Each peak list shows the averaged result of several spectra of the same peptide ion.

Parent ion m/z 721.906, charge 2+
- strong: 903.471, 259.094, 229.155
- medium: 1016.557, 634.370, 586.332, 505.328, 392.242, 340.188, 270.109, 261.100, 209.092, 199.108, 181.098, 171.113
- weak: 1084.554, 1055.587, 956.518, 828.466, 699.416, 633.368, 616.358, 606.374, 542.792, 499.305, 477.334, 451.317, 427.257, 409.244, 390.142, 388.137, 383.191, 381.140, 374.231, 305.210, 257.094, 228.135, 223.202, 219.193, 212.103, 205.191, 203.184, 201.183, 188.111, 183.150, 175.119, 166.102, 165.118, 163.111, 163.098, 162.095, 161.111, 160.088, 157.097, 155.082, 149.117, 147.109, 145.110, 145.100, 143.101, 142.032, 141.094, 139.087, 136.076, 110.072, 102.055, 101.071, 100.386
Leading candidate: (+304.21)-SIEPGDIPTPL
How sure: 99%
PTMs: an iTRAQ 8-plex tag on the N-terminus
Theoretical neutral mass: 1441.7971 Da
Residues the ladder does not order: P4-D6, P8-T9, P10-L11
Fragment ions:
* 102.055 = imm. E
* 155.082 = int. PG
* 171.113 = int. PT-28
* 181.098 = int. PT-18
* 199.108 = int. PT
* 229.155 = y(2)
* 270.109 = int. PGD
* 305.210 = tag ion
* 340.188 = int. IEP
* 383.191 = int. PGDI
* 392.242 = b(1)
* 409.244 = y(4)-18
* 427.257 = y(4)
* 477.334 = a(2)
* 505.328 = b(2)
* 606.374 = a(3)
* 616.358 = b(3)-18
* 634.370 = b(3)
* 903.471 = b(6)
* 1016.557 = b(7)

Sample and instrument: The sample originates from Escherichia coli. The fragments were produced by HCD.